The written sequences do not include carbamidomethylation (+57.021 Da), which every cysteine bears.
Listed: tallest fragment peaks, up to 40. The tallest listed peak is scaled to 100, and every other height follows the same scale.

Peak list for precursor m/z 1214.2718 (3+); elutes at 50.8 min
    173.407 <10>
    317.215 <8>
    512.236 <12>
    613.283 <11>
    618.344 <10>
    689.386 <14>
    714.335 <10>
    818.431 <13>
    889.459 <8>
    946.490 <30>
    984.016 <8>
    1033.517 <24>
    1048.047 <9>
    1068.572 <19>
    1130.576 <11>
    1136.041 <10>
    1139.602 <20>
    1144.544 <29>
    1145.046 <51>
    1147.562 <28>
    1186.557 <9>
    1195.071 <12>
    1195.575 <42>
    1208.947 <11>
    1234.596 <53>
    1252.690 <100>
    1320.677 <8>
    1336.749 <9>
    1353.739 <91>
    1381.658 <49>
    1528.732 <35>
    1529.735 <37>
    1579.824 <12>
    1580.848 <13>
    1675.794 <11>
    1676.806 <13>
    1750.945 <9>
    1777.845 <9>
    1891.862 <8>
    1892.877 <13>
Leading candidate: LQELADRLEAITPEGIDTFFFSNSGAEATEAAVK, 99%
PTMs: none
Formula: C161H250N40O56
Calculated mass: 3639.7944 Da
Explained intensity: 85%
Backbone bonds with an ion: 18 of 33
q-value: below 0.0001
Precursor neutral mass: 3639.794 Da
Annotated peaks:
m/z 317.22: y3
m/z 512.24: int(PEGID)
m/z 613.28: int(PEGIDT)
m/z 618.34: y6
m/z 689.39: y7
m/z 818.43: y8
m/z 889.46: y9
m/z 946.49: y10
m/z 1033.52: y11
m/z 1048.05: b19-H2O++
m/z 1068.57: b9
m/z 1130.58: b20++
m/z 1136.04: y22-NH3++
m/z 1139.60: b10
m/z 1144.54: y22++
m/z 1145.05: y22++ 13C
m/z 1147.56: y12
m/z 1186.56: y23-NH3++
m/z 1195.07: y23++
m/z 1234.60: y13
m/z 1252.69: b11
m/z 1353.74: b12
m/z 1381.66: y14
m/z 1528.73: y15
m/z 1529.74: y15 13C
m/z 1579.82: b14
m/z 1675.79: y16
m/z 1676.81: y16 13C
m/z 1891.86: y18
m/z 1892.88: y18 13C

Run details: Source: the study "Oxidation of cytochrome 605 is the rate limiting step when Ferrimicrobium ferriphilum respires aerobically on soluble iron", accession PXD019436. Taxonomy: Ferrimicrobium acidiphilum DSM 19497. Sample conditions: strain: DSM 19497; material: cells. Protease used: trypsin. For these measurements the instrument was Orbitrap Fusion and fragmentation was done by HCD.